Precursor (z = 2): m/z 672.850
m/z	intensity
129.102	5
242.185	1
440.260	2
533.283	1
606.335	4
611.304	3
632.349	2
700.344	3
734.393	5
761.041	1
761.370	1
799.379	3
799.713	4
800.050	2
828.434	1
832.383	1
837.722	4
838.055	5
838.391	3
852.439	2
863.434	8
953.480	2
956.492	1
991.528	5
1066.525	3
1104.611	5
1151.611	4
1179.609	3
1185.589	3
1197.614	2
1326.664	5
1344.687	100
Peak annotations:
y5 606.335
y6 +Q 734.393
y7 +E 863.434
y8 +K 991.528
y9 +L 1104.611
b5 611.304
b9 1066.525
b10 +L 1179.609
a10 1151.611
precursor 1344.687
Peptide: (-17.03)-QELKEQGNRLF
Certainty: 0.99
Formula: C59H93N17O19 | Monoisotopic mass: 1343.6834 Da | Matched intensity: 72% | Bond coverage: 7 of 10 | From protein: E3 ubiquitin-protein ligase CHIP (STUB1, Q9UNE7) | Taxon: Homo sapiens

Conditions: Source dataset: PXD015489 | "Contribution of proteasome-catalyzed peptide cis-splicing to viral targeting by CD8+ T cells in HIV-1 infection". The sample material stems from Homo sapiens. Recorded for this sample: strain: C8166; material: T cell line cells; treatment: HIV-1 IIIB infection; extract: HLA class I-bound peptides (W6/32 immunoprecipitation). The spectra come from peptides that were not subjected to protease digestion. Spectra from Orbitrap Fusion Lumos.